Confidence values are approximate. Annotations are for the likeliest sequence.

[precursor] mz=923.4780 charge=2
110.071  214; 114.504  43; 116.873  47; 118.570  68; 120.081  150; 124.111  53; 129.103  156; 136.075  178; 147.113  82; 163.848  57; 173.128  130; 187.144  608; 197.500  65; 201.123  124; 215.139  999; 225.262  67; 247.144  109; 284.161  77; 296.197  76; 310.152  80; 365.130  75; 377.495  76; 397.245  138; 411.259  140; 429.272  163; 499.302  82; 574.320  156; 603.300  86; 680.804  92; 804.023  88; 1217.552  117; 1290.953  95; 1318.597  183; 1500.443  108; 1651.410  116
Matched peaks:
| m/z | ion |
|---|---|
| 215.139 | b2 |
| 187.144 | a2 |
| 1318.597 | y13 |
| 429.272 | b4 |
| 129.103 | y1-H2O |
| 574.320 | y5 |
| 411.259 | b4-H2O |
| 173.128 | internal TV-CO |
| 201.123 | internal TV |
| 1217.552 | y12 |
| 147.113 | y1 |
Putative peptide: TLITVTDDGAGIDAEQVK
Confidence in the match: 0.90
PTMs: none
Chemical formula: C78H132N20O31
Precursor mass error: +2.5 ppm
Share of listed intensity explained: 56%

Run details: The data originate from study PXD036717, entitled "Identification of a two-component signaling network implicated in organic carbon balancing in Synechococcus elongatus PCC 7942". Organism: Synechococcus elongatus PCC 7942 = FACHB-805. The study looks for two-component signaling proteins in Synechococcus elongatus PCC 7942 that may sense sugar or energy status, using a strain engineered to export sucrose (CscB-SPS). Proximity labeling with APEX2 fused to RpaA, CikB, ManS or NblS mapped the protein interactors of each factor against the parent strain without the fusion. The runs here are combined search outputs for each bait-versus-control comparison. Recorded for this sample: strain: PCC 7942; material: cells; genotype: sucrose export strain (CscB-SPS); extract: streptavidin-enriched biotinylated proteins; comparison: NblS-APEX2 bait versus parent strain without fusion. Proteins were cut into peptides with trypsin. Instrument of acquisition: Q Exactive. Note that fragments of known charge are reported as if singly charged.